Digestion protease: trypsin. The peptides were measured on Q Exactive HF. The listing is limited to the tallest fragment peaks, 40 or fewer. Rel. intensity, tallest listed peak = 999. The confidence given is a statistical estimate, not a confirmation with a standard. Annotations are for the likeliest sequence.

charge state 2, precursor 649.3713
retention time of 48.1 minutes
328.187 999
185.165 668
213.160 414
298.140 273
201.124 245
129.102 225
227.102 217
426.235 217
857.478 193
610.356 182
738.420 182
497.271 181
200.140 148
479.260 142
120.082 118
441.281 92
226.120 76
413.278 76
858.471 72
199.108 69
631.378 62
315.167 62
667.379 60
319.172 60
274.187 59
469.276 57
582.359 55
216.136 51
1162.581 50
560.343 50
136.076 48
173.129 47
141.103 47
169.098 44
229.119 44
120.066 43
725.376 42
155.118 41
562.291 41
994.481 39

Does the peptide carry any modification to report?
Nope.

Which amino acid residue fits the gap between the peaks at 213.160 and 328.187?
Delta = 115.027; match: aspartate (D) (residue mass 115.027).

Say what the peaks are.
y1 +T	120.066
y6	560.343
y7 +A	631.378
y9 +PE	857.478
b2 +IV	213.160
b3 +D	328.187
b6 +IPE	667.379
b9^2+ +AKA	469.276
a2	185.165
PE-CO internal	199.108
AK internal	200.140
DI-CO internal	201.124
PE internal	227.102
DI internal	229.119
PEA internal	298.140
PEAK internal	426.235
PEAKA internal	497.271
PEAKAL internal	610.356

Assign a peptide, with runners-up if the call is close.
IVDIPEAKALGAT (confident)